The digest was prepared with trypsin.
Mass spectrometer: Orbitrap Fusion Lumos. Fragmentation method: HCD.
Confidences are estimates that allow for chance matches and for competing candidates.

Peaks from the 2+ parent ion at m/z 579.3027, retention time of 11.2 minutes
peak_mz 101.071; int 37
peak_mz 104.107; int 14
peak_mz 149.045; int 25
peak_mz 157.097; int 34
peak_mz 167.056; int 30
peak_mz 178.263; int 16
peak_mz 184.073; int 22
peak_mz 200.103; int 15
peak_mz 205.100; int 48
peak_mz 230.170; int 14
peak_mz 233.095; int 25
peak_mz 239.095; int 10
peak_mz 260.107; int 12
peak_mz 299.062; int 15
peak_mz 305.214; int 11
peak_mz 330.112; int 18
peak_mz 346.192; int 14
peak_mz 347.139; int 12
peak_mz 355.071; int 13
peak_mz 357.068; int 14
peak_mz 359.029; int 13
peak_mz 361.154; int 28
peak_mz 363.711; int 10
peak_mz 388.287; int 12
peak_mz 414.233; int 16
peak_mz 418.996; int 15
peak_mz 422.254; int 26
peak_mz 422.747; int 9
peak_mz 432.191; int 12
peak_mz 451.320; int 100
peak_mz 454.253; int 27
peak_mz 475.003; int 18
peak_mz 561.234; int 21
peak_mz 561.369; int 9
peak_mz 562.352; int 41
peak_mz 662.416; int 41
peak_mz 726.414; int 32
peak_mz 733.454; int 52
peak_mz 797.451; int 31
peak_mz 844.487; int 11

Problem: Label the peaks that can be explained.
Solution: 451.320 (y1 +K[TMTpro]) | 726.414 (y3 +M[Oxidation]Q) | 797.451 (y4 +A) | 233.095 (b2 +TM) | 361.154 (b3 +Q) | 432.191 (b4 +A) | 561.369 (y2-H2O) | 562.352 (y2-NH3) | 662.416 (y3-CH4SO) | 733.454 (y4-CH4SO) | 205.100 (a2) | 347.139 (int. QAM[Oxidation]) | 101.071 (immonium Q) | 305.214 (cleaved tag)

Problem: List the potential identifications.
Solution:
* TMQAM[Oxidation]QK[TMTpro] (almost certain)

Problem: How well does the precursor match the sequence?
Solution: The computed m/z is 579.3025; the error is therefore +0.3 ppm.

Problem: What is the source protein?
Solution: Alpha-actinin-2 (Actn2, Q9JI91), residues 312 to 318.

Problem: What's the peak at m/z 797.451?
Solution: The ion y4 gives the peak at m/z 797.451; it corresponds to the last 4 residues (AMQK), charge 1+.